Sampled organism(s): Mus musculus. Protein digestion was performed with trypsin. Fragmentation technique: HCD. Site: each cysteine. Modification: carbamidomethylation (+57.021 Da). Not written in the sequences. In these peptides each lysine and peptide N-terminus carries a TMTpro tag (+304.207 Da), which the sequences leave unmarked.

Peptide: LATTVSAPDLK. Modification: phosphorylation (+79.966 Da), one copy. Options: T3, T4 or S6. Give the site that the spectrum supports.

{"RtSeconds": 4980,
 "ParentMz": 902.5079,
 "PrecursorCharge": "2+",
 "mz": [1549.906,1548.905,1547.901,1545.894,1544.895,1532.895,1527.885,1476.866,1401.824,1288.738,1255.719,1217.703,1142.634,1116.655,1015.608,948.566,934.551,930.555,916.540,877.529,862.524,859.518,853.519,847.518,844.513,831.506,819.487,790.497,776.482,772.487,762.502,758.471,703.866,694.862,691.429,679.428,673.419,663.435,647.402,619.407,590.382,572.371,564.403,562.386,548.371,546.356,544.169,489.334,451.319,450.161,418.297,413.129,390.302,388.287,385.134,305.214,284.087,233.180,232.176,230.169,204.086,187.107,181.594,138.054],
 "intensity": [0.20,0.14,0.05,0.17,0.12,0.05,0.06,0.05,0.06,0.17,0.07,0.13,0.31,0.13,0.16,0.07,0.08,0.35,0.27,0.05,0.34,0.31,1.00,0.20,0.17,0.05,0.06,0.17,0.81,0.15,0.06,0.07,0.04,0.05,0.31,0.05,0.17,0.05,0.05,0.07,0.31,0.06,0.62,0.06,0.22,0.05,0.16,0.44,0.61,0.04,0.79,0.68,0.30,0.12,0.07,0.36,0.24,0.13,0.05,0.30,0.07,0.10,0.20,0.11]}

Placement on S6 fits b4 at 691.429 and b5 at 790.497; placement on T4 does not. Localization to S6 is in line with b3 at 590.382, b4 at 691.429 and b5 at 790.497; localization to T3 is not. The residue carrying it is S6: LATTVS(ph)APDLK.

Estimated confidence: 0.99
Assigned peaks: 305.21: intact tag, 390.30: a1, 418.30: b1, 451.32: y1, 489.33: b2, 562.39: a3, 564.40: y2, 572.37: b3-H2O, 590.38: b3, 663.44: a4, 673.42: b4-H2O, 679.43: y3, 691.43: b4, 758.47: y4-H2O, 762.50: a5, 772.49: b5-H2O, 776.48: y4, 790.50: b5, 847.52: y5, 853.52: p-H3PO4++, 859.52: b6-H3PO4, 916.54: y6-H3PO4, 930.56: b7-H3PO4, 1015.61: y7-H3PO4, 1116.66: y8-H3PO4, 1142.63: b9-H3PO4, 1217.70: y9-H3PO4, 1255.72: b10-H3PO4, 1288.74: y10-H3PO4